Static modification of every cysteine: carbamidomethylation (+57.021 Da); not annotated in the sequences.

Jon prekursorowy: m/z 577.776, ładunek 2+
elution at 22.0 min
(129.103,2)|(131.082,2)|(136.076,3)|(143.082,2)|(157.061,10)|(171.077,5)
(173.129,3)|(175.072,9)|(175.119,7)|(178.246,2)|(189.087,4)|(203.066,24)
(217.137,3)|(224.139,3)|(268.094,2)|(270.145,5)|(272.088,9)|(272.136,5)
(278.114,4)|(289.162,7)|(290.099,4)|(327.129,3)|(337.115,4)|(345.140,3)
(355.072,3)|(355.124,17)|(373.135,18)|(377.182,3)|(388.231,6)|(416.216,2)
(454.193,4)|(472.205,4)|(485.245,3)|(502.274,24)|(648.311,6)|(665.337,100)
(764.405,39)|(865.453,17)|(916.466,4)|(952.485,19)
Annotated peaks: 136.076 -> imm Y; 171.077 -> internal ST-H2O; 175.072 -> a2+; 175.119 -> y1+; 189.087 -> internal ST; 203.066 -> b2+; 272.088 -> b3-H2O+; 272.136 -> y2-NH3+; 278.114 -> internal YN; 289.162 -> y2+; 290.099 -> b3+; 373.135 -> b4-H2O+; 377.182 -> internal VYN; 388.231 -> y3+; 472.205 -> b5-H2O+; 485.245 -> y4-NH3+; 502.274 -> y4+; 648.311 -> y5-NH3+; 665.337 -> y5+; 764.405 -> y6+; 865.453 -> y7+; 952.485 -> y8+
Call: SDSTVYNVNR, probability 0.99
Molecular formula: C47H75N15O19
Precursor neutral mass: 1153.537 Da

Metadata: Sample species: Moorella thermoacetica ATCC 39073. The sample: strain: ATCC 39073. Enzyme: trypsin. Fragmentation was carried out by HCD, with Orbitrap Fusion Lumos as the instrument.